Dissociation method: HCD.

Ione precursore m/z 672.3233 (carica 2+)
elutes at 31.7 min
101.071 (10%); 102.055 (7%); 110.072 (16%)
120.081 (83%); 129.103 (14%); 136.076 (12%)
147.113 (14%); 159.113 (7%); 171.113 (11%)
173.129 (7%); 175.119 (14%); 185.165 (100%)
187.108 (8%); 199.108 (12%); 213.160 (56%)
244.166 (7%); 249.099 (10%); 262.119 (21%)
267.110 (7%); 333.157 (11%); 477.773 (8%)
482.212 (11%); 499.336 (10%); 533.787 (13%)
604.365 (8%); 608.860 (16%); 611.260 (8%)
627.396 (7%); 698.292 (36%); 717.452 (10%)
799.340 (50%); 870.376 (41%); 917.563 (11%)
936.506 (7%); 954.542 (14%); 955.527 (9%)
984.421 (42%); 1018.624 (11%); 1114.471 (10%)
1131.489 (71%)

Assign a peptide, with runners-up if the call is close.
IVFNATSEFC(cam)R
Match probability: 99%

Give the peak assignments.
102.055 -> E immonium; 120.081 -> F immonium; 175.119 -> y1; 185.165 -> a2; 213.160 -> b2; 262.119 -> FN internal; 333.157 -> FNA internal; 611.260 -> y4; 698.292 -> y5; 799.340 -> y6; 870.376 -> y7; 984.421 -> y8; 1114.471 -> y9-NH3; 1131.489 -> y9

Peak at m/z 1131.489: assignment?
Assignment for m/z 1131.489: y9, i.e. the last 9 residues (FNATSEFCR), charge 1+.